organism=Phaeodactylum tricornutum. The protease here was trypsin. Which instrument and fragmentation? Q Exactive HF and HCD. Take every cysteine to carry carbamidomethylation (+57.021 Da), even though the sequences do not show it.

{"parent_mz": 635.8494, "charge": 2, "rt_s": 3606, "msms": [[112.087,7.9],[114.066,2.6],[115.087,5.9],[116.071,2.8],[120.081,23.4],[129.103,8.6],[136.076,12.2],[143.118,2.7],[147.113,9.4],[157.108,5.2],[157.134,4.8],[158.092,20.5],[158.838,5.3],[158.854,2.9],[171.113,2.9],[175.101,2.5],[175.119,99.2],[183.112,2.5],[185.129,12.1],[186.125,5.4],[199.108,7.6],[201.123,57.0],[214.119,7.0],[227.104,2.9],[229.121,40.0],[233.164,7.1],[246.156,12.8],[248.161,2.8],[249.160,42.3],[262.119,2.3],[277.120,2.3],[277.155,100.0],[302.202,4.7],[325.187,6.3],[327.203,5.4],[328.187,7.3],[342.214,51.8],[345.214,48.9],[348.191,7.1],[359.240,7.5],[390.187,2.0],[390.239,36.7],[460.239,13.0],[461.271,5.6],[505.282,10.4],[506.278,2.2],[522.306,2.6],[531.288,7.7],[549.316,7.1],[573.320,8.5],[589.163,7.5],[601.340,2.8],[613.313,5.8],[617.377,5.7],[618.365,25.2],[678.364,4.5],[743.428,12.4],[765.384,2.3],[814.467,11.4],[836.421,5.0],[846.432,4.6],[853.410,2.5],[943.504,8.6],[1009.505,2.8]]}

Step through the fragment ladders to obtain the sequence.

The precursor appears at m/z 635.8494 with charge 2+; its neutral mass is 1269.684 Da.

y series | from C-terminus | start H2O + H+ (19.018):
y1 147.113: +128.095 = K
y2 248.161: +101.048 = T
y3 345.214: +97.053 = P
y4 460.239: +115.025 = D
y5 573.320: +113.081 = L/I
y7 743.428: +170.108 = a gap that fits A + V, or G + L/I (order open)
y8 814.467: +71.039 = A
y9 943.504: +129.037 = E
Difference between MH+ and the last y ion: 327.19 = a gap of unknown composition

Stepping through the b ions from the N-terminus, beginning from a proton (1.007):
b2 229.121: +228.114 = a gap that fits D + L/I, or E + V (order open)
b3 328.187: +99.066 = V

These singly charged ions give only part of the sequence: [228.114]VEA[170.108]LDPTK. L = Leu or Ile.

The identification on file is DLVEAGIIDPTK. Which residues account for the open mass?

228.114: DL, 228.111 by calculation
170.108: GI, 170.106 by calculation
Peptide mass: 1269.682 Da (calculated).

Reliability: secure
Fragment matches: 201.123 a2 | 345.214 y3 | 229.121 b2 | 460.239 y4 | 743.428 y7 | 814.467 y8 | 147.113 y1 | 129.103 y1-H2O | 943.504 y9 | 573.320 y5 | 328.187 b3 | 327.203 y3-H2O | 248.161 y2
Likely interfering peptide: VNVKEEFPEASFGEVAR (3+, m/z 636.66): 175.119 y1 | 214.119 b2 | 246.156 y2 | 531.288 y5 | 765.384 y7 | 836.421 y8 | 846.432 b7